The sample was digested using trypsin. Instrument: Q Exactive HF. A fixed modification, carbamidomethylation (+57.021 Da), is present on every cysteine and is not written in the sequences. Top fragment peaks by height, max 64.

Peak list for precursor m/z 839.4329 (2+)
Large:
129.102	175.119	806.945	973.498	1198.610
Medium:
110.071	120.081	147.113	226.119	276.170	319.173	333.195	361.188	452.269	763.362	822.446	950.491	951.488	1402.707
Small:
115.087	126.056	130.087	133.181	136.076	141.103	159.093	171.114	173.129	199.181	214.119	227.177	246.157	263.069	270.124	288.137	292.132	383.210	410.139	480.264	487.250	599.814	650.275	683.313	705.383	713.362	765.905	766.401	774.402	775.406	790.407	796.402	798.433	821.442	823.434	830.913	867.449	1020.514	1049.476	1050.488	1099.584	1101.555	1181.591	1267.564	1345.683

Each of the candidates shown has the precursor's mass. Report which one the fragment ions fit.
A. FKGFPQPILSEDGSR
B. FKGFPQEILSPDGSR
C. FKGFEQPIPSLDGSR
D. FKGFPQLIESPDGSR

Answer: A
The counts of b and y ions that match are 16 for A, 14 for B, 10 for C and 14 for D.

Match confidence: 99%
What each peak is: 120.081 [imm F], 175.119 [y1], 199.181 [internal-IL-CO], 226.119 [internal-PQ], 227.177 [internal-IL], 276.170 [b2], 319.173 [y3], 333.195 [b3], 452.269 [a4], 480.264 [b4], 487.250 [y9^2], 599.814 [y11^2], 650.275 [y6], 705.383 [b6], 763.362 [y7], 765.905 [y14^2], 766.401 [y14^2 13C], 830.913 [precursor-NH3^2], 973.498 [y9], 1101.555 [y10], 1181.591 [y11-NH3], 1198.610 [y11], 1345.683 [y12], 1402.707 [y13]